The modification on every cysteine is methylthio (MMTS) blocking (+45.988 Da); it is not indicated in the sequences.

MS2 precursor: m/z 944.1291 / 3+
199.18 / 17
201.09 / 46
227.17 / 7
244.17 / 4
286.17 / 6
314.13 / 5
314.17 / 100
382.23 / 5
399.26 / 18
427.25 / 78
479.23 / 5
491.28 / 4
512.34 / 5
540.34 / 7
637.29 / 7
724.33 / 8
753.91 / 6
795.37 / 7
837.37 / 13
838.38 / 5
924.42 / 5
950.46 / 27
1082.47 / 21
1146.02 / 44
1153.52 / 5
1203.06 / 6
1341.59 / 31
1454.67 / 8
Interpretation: AEIIIPASDLSEHISTAGTEASGTSNMK
Certainty: very likely
Not ruled out: -
Precursor error: -1.7 ppm | Intensity explained: 84% | Backbone bonds with an ion: 12 of 27 | From protein: Glycogen phosphorylase (GPH1, P06738) | Protein positions: 724-751 | Observed mass: 2829.365 Da | Order not fixed by the main ion series: A1-E2, P6-H13, S15-T16, G18-E20, G23-T24, S25-K28
Peak labels: b3 = 314.17, b4 = 427.25, b2 = 201.09, y23^2 = 1146.02, y14 = 1341.59, y11 = 1082.47, a4 = 399.26, int II-CO = 199.18, y15 = 1454.67, y7 = 724.33, b5 = 540.34, int II = 227.17, y8 = 795.37, y6 = 637.29, a3 = 286.17, y12 = 1153.52, y4 = 479.23, a5 = 512.34

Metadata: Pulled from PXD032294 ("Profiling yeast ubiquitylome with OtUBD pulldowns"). Sample from Saccharomyces cerevisiae. Conditions of this sample: material: whole cell lysate, affinity pulldown eluate; medium: YPD; time: mid-exponential phase. The proteins had been digested by trypsin. Mass spectrometer used: Q Exactive.